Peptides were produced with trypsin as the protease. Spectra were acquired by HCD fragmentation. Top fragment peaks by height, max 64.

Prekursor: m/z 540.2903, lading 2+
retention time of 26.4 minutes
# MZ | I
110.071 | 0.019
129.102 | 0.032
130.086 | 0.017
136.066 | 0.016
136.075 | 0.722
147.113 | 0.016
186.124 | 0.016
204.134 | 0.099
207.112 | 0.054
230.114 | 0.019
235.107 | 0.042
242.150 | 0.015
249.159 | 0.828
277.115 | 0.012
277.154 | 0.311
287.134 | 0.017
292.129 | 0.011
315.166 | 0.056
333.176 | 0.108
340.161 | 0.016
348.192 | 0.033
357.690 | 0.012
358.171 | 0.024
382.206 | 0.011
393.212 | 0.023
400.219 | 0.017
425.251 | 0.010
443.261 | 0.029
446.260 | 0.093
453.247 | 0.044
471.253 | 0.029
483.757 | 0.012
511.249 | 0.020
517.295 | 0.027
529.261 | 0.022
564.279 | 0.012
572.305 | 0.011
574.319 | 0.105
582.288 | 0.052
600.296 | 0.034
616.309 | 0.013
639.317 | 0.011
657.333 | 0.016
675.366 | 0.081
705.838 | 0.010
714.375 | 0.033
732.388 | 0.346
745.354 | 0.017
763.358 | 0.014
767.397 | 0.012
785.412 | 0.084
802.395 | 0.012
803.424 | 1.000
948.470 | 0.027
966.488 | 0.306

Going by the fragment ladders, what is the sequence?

The precursor at m/z 540.2903 with charge 2+ has a neutral mass of 1078.566 Da.

Here is the y series, read from the C-terminus and starting from water plus a proton (19.018):
y1 147.113: +128.095 = K
y2 204.134: +57.021 = G
y3 333.176: +129.042 = E
y4 446.260: +113.084 = L/I
y5 517.295: +71.035 = A
y6 574.319: +57.024 = G
y7 675.366: +101.047 = T
y8 732.388: +57.022 = G
y9 803.424: +71.036 = A
y10 966.488: +163.064 = Y
The whole peptide (MH+) lies 113.09 above the last y ion, matching L/I

The b ladder begins at 1.007 (a proton) and is read from the N-terminus:
b2 277.154: +276.147 = a gap (could be L/I + Y, in either order)
b3 348.192: +71.038 = A

Matched to IYAGTGALEGK, 1078.566 Da calc. The mass differences alone cannot distinguish L from I.

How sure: almost certain, 99%
Annotation: {"147.113": "y1", "204.134": "y2", "333.176": "y3", "446.260": "y4", "517.295": "y5", "574.319": "y6", "675.366": "y7", "732.388": "y8", "803.424": "y9", "966.488": "y10", "277.154": "b2", "348.192": "b3", "129.102": "y1-H2O", "130.086": "y1-NH3", "186.124": "y2-H2O", "315.166": "y3-H2O", "714.375": "y8-H2O", "357.690": "y8-H2O²⁺", "785.412": "y9-H2O", "393.212": "y9-H2O²⁺", "948.470": "y10-H2O", "616.309": "b7-H2O", "249.159": "a2", "207.112": "int. YA-CO", "230.114": "int. AGT", "235.107": "int. YA", "242.150": "int. GAL", "287.134": "int. AGTG", "292.129": "int. YAG", "136.075": "immonium Y"}